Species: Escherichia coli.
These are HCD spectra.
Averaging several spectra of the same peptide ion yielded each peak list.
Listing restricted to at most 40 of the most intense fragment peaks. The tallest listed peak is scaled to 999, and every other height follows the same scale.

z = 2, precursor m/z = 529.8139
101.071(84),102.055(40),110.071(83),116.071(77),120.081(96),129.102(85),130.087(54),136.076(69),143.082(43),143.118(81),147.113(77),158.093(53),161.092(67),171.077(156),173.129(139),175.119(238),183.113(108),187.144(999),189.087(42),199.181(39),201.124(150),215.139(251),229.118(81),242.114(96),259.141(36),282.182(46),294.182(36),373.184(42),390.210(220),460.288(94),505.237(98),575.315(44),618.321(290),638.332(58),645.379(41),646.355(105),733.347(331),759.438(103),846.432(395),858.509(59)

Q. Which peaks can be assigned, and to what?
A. 175.119 (y1 +R), 460.288 (y4 +TAI), 575.315 (y5 +D), 646.355 (y6 +A), 759.438 (y7 +L), 858.509 (y8 +V), 201.124 (b2 +VT), 158.093 (y1-17), 183.113 (b2-18), 282.182 (b3-18), 173.129 (a2)

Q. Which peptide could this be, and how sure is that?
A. VTVLADTAIR [99%]

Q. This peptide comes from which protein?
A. ATP synthase epsilon chain (atpC, P0A6E6), residues 77 to 86.

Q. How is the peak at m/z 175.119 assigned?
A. At m/z 175.119: y1, corresponding to the last residue (R), charge 1+.